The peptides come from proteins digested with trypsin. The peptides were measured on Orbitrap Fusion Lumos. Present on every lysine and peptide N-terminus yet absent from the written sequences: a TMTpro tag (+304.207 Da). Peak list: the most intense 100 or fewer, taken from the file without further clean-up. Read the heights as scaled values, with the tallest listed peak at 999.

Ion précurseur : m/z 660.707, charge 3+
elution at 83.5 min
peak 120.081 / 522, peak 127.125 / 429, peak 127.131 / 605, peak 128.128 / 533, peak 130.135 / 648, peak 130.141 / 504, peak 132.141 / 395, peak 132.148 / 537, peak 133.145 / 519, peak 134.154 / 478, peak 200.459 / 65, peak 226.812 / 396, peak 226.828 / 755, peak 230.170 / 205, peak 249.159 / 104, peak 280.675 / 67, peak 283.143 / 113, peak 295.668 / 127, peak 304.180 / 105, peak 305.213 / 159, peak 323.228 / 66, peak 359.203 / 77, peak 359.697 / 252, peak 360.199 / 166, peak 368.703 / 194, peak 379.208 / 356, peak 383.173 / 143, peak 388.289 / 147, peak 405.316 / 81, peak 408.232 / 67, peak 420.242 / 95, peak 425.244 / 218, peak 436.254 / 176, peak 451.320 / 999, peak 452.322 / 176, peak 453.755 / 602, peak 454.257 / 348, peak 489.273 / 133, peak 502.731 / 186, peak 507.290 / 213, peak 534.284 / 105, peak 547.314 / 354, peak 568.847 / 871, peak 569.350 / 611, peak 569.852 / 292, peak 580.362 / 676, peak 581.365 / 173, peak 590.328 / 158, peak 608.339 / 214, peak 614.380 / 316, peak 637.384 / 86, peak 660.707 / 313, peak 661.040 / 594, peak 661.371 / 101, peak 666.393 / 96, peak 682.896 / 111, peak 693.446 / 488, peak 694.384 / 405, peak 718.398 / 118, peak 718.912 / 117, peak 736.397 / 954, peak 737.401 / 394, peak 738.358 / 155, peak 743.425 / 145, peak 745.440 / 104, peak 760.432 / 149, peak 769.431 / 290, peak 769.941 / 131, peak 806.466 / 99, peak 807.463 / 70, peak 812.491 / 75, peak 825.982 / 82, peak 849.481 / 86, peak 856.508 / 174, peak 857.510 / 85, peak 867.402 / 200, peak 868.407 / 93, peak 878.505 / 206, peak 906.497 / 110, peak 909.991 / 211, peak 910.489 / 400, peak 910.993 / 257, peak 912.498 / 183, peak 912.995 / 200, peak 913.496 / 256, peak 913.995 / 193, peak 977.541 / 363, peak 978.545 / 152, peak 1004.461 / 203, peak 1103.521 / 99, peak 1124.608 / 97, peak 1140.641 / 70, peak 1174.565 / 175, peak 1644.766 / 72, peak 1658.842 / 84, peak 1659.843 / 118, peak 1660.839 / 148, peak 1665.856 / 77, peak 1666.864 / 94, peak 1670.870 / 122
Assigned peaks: {"120.081": "imm F", "127.125": "reporter ion", "127.131": "reporter ion", "128.128": "reporter ion", "130.135": "reporter ion", "130.141": "reporter ion", "132.141": "reporter ion", "132.148": "reporter ion", "133.145": "reporter ion", "134.154": "reporter ion", "305.213": "cleaved tag", "420.242": "y4-NH3++", "436.254": "b1+", "451.320": "y1+", "452.322": "y1+ M+1", "507.290": "b2+", "580.362": "y2+", "581.365": "y2+ M+1", "590.328": "b3-H2O+", "608.339": "b3+", "660.707": "prec+++", "661.040": "prec+++ M+1", "661.371": "prec+++ M+2", "693.446": "y3+", "736.397": "b4+", "737.401": "b4+ M+1", "849.481": "b5+", "856.508": "y4+", "857.510": "y4+ M+1", "878.505": "a6+", "906.497": "b6+", "977.541": "b7+", "978.545": "b7+ M+1", "1124.608": "b8+"}
Rank 1: MATQIGAFYLQ(+0.98)K - firm
Calculated monoisotopic mass: 1979.1047 Da; Matched intensity: 49%; Backbone bonds with an ion: 11 of 11; Protein: Alanine dehydrogenase (alaDH, Q6MKC3); Position in protein: 140-151; Order not shown by the fragments: none